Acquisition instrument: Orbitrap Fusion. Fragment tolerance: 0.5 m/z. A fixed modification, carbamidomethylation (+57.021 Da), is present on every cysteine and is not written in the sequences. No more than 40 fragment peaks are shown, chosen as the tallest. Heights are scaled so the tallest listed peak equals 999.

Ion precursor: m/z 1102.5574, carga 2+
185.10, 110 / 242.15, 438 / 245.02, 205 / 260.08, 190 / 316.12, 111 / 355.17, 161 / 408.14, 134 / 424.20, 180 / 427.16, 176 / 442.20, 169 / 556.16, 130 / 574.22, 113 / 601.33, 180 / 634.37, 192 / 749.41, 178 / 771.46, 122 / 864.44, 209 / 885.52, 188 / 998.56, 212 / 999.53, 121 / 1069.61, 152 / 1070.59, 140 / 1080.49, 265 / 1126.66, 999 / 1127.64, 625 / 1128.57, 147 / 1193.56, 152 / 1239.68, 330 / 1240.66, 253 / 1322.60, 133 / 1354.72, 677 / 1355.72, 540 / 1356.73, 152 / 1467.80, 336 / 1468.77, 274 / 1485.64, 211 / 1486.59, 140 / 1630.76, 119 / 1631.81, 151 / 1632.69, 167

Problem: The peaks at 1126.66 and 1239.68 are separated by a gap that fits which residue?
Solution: The peaks are 113.02 apart, matching leucine or isoleucine (L/I) with residue mass 113.08.

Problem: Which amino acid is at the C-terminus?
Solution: That is arginine (R).

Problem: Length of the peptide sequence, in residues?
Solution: Length: 20 residues.

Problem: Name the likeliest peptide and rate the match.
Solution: EEADEYIDIGALNGIFVLGR[+10.0083]
Estimated probability: 99%
Runners-up: none found

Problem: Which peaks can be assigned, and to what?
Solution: y(1) (185.10), y(2) (242.15), y(3) (355.17), y(5) (601.33), y(7) (771.46), y(8) (885.52), y(9) (998.56), y(10) (1069.61), y(11) (1126.66), y(12) (1239.68), y(13) (1354.72), y(14) (1467.80), y(15) (1630.76), b(5) (574.22), b(4)-H2O (427.16), b(5)-H2O (556.16), y(9) M+1 (999.53), y(11) M+1 (1127.64), y(12) M+1 (1240.66), y(13) M+1 (1355.72), y(14) M+1 (1468.77)

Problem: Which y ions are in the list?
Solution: y1, y2, y3, y5, y7, y8, y9, y10, y11, y12, y13, y14 and y15.

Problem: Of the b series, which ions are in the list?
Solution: b5.

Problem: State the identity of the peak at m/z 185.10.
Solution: Ion: y(1). m/z: 185.10. Corresponds to the last residue (R), charge 1+.